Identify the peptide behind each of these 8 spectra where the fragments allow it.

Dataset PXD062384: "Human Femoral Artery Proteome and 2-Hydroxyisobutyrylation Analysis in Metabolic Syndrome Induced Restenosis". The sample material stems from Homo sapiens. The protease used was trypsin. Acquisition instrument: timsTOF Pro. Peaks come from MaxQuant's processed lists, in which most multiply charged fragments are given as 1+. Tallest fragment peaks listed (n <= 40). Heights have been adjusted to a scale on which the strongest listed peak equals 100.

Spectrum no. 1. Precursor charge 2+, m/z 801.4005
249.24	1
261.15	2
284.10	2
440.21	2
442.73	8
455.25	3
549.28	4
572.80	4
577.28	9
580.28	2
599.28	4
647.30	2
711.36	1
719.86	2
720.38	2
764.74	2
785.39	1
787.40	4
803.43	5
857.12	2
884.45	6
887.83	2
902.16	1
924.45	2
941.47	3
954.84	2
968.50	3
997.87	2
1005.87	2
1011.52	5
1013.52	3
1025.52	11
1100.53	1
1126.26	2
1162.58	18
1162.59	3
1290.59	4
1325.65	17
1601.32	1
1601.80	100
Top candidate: YLYHGQTLETLGGK + a sodium ion in place of a proton (+21.982 Da) (site open)
Estimated confidence: toss-up, 40%
Observed mass: 1600.786 Da
Fragment ions:
y3 261.15
b3 440.21
a4 549.28
y11-H2O++ 572.80
b4 577.28
y13-NH3++ 711.36
y13++ 719.86
y9 968.50
y10 1025.52
y11 1162.59
y12 1325.65
precursor 1601.80

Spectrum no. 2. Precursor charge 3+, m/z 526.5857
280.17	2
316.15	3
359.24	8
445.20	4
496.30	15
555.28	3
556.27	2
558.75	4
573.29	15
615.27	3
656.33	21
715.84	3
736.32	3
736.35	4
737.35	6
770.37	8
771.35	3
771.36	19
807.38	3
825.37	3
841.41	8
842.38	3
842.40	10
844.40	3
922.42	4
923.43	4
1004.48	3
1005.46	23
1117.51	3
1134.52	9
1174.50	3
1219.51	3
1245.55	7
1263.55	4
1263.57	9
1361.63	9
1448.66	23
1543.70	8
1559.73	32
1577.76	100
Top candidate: TLQTEQEANTEGQK selected as M+1
Estimated confidence: long shot, 25%
Observed mass: 1576.735 Da (M+1 peak)
Fragment ions:
b5-H2O 555.28
b5-NH3 556.27
y10-NH3++ 558.75
b5 573.29
y9 1004.48
b11 1245.55

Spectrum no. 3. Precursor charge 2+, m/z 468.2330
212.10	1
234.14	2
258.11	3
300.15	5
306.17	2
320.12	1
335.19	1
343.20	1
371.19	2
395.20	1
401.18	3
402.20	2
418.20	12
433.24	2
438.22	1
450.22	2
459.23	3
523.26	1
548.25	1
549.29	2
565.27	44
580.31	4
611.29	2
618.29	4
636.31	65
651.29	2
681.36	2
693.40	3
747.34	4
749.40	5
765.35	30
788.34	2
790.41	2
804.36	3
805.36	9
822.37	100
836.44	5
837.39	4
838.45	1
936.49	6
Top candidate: LGEAFDGAR
Estimated confidence: near certain, 99%
Chemical formula: C40H62N12O14 | Theoretical neutral mass: 934.4508 Da | Intensity explained: 81% | Observed mass: 934.451 Da
Fragment ions:
int. GEA 258.11
b3 300.15
int. FDG 320.12
a4 343.20
b4 371.19
y4-NH3 401.18
y4 418.20
precursor-H2O++ 459.23
y5-NH3 548.25
y5 565.27
y6 636.31
y7-H2O 747.34
y7 765.35
y8-H2O 804.36
y8 822.37

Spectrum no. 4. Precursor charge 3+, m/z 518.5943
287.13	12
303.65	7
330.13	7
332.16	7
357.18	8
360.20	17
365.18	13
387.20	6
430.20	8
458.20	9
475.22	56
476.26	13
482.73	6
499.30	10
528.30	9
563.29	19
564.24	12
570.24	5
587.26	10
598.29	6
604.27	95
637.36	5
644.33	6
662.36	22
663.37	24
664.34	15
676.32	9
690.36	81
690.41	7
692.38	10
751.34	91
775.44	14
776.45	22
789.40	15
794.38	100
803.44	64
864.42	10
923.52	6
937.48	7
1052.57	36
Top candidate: RAEGLYLFEN(+0.98)GQR
Estimated confidence: near certain, 98%
Chemical formula: C68H104N20O22 | Theoretical neutral mass: 1552.7634 Da | Intensity explained: 53% | Observed mass: 1552.761 Da
Fragment ions:
b3 357.18
y3 360.20
y4-NH3 458.20
y4 475.22
y5 604.27
a6 662.36
b6 690.36
y6 751.34
a7 775.44
b7 803.44
y7 864.42

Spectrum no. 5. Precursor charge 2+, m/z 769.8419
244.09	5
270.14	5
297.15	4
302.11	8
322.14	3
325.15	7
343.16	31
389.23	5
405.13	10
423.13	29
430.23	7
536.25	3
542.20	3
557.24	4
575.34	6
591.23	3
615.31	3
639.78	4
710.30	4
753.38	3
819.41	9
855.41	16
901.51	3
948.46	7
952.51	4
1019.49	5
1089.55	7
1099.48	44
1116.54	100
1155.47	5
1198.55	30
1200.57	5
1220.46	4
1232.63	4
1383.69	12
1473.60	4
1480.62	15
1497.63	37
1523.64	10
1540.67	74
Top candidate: C(+119.00)SLPAEEDSVLEK
Estimated confidence: very likely, 85%
Chemical formula: C62H103N15O26S2 | Theoretical neutral mass: 1537.6640 Da | Intensity explained: 32% | Observed mass: 1537.669 Da
Fragment ions:
b3-H2O 405.13
b3 423.13
y5 575.34
b5 591.23
y11++ 615.31
y7 819.41
y8 948.46
y9 1019.49
y10 1116.54

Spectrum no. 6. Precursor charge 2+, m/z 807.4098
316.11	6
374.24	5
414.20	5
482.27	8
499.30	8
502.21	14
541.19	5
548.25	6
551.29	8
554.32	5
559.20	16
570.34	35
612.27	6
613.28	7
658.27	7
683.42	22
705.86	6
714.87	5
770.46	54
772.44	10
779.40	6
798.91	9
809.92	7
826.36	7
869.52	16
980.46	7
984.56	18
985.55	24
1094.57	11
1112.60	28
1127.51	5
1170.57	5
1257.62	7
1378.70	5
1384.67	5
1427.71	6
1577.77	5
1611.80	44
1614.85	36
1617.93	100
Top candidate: SVEDAQDVSLALT(-18.01)QR
Estimated confidence: very likely, 85%
Chemical formula: C67H112N20O26 | Theoretical neutral mass: 1612.8057 Da | Intensity explained: 42% | Observed mass: 1612.805 Da
Fragment ions:
int. EDA 316.11
int. AQDV 414.20
y4-NH3 482.27
y4 499.30
b5 502.21
y5 570.34
b6-H2O 612.27
y6 683.42
y13-NH3++ 705.86
y7 770.46
precursor-NH3++ 798.91
b8-H2O 826.36
y8 869.52
y9 984.56
y10 1112.60
y13 1427.71

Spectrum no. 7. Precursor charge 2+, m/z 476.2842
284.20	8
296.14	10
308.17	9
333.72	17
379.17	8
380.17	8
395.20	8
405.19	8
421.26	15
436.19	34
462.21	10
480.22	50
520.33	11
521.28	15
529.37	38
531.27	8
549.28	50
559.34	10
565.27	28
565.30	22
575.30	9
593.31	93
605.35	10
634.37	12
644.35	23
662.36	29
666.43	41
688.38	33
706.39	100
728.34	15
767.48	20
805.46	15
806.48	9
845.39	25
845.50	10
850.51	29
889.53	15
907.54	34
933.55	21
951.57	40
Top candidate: (+26.02)-TGTHGLLVK
Estimated confidence: likely, 75%
Observed mass: 950.554 Da
Fragment ions:
int. GLL 284.20
int. GTH 296.14
y6++ 333.72
b4-H2O 405.19
int. HGLL 421.26
b5-H2O 462.21
b5 480.22
y5 529.37
a6 565.30
b6-H2O 575.30
b6 593.31
y6 666.43
b7-H2O 688.38
b7 706.39
y7 767.48
b8 805.46
y8-H2O 806.48
precursor 951.57

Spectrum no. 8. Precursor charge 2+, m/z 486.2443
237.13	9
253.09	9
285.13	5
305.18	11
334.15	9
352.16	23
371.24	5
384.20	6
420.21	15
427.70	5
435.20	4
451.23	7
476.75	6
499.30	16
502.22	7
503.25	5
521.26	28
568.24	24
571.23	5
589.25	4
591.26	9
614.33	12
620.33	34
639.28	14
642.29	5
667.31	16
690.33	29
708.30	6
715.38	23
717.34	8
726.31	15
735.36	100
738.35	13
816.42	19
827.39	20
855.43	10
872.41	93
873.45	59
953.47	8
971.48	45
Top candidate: VHDVTDASK
Estimated confidence: near certain, 99%
Chemical formula: C40H66N12O16 | Theoretical neutral mass: 970.4720 Da | Intensity explained: 58% | Observed mass: 970.474 Da
Fragment ions:
b2 237.13
int. HD 253.09
y3 305.18
b6++ 334.15
b3 352.16
y4 420.21
y8-H2O++ 427.70
b4 451.23
y5-H2O 503.25
y5 521.26
y6 620.33
b6 667.31
y7-H2O 717.34
y7 735.36
b7 738.35
y8 872.41
precursor 971.48